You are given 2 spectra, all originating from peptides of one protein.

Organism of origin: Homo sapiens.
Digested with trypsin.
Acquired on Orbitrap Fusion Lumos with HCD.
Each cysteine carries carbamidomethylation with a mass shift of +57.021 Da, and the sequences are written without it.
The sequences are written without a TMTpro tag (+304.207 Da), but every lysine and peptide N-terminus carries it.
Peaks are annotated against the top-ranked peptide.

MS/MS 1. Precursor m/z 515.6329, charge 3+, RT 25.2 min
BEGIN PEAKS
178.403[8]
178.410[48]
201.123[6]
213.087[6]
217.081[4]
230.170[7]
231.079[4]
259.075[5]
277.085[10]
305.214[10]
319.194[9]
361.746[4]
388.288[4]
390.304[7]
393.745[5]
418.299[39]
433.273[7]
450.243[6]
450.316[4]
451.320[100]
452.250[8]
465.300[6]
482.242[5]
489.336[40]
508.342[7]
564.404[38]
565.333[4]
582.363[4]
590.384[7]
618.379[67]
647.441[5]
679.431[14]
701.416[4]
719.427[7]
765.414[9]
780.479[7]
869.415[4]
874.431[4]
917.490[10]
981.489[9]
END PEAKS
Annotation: y1 (451.320) | y2 (564.404) | y3 (679.431) | y4 (780.479) | b1 (418.299) | b2 (489.336) | b3 (618.379) | b4 (765.414) | b6 (981.489) | b4-CH4SO (701.416) | b6-CH4SO (917.490) | a1 (390.304) | a3 (590.384) | internal TD (217.081) | internal EM(+15.99)-H2O (259.075) | internal EM(+15.99) (277.085) | cleaved tag (305.214)
Likeliest peptide: IAEM(+15.99)TDIK
Confidence: 0.99

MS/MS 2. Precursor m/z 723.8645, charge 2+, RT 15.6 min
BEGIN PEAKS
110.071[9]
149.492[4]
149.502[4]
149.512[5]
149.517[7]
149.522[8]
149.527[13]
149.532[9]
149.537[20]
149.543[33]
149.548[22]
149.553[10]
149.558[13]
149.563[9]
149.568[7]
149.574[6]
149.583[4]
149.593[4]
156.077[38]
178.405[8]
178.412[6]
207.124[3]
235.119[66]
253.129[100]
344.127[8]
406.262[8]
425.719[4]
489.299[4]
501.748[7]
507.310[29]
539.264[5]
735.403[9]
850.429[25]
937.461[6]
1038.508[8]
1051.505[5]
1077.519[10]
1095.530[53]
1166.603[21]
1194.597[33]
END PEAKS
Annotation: y1 (156.077) | y2 (253.129) | b1 (406.262) | b2 (507.310) | b4 (735.403) | b5 (850.429) | b6 (937.461) | b7 (1038.508) | b8 (1095.530) | b9 (1194.597) | y2-H2O (235.119) | b2-H2O (489.299) | b8-H2O (1077.519) | a9 (1166.603) | internal PMD (344.127) | Imm-H (110.071)
Likeliest peptide: TTPMDSTGVPH
Confidence: 0.99

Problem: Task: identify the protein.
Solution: Presequence protease, mitochondrial (PITRM1, Q5JRX3).

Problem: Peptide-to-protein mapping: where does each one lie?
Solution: TTPMDSTGVPH (94-104), IAEMTDIK (752-759).

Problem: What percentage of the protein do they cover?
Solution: The peptides include 19 of the 1037 residues of the protein (2%).